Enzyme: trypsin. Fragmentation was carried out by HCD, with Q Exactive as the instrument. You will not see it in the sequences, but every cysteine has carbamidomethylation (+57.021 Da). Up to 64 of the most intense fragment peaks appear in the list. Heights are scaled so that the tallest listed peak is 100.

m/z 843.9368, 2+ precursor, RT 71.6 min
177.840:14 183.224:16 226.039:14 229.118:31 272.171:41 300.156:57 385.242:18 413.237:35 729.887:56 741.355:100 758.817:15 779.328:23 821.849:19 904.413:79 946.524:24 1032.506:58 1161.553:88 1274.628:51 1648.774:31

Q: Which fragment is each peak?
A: b2 (229.12), y2 (272.17), b3 (300.16), a4 (385.24), b4 (413.24), y12++ (729.89), y6 (741.36), y7 (904.41), b8 (946.52), y8 (1032.51), y9 (1161.55), y10 (1274.63)

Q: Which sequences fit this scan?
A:
  VEALLEKYPENEPR, 99%